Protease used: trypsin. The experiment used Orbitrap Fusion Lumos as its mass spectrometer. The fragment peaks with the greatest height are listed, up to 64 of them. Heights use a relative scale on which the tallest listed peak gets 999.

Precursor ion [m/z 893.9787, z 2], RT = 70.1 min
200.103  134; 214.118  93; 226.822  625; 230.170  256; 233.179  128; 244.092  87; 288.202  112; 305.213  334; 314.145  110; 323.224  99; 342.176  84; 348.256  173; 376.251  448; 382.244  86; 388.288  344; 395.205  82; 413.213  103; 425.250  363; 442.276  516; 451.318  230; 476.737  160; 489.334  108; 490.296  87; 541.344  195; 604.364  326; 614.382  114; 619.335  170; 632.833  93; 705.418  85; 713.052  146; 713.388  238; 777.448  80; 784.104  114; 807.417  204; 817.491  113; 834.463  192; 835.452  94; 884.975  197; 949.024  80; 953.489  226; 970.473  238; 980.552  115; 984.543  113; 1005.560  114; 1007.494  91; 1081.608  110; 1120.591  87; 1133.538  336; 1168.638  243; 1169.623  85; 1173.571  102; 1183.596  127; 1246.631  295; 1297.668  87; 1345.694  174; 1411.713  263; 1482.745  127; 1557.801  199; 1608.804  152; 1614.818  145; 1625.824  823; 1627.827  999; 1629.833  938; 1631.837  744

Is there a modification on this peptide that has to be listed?
Yes. Present: a TMTpro tag on the N-terminus and a TMTpro tag on K10.

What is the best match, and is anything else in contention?
[+304.2071]-AIDFSDGYYK[+304.2071], high, 95%

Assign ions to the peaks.
intact tag = 305.213, a1 = 348.256, b1 = 376.251, y1 = 451.318, b2 = 489.334, b3 = 604.364, y2 = 614.382, y3 = 777.448, y4 = 834.463, precursor-H2O++ = 884.975, b6 = 953.489, b8 = 1173.571, y7 = 1183.596, y9 = 1411.713
Probable co-eluting peptide: [+304.2071]-ANESTYYIVPGIR/2 at m/z 893.98, with y2 = 288.202, y4 = 442.276, b2 = 490.296, y5 = 541.344, b3 = 619.335, b5 = 807.417, y7 = 817.491, b6 = 970.473, y8 = 980.552, y9 = 1081.608, b7 = 1133.538, y10 = 1168.638, b8 = 1246.631, y11 = 1297.668, b9 = 1345.694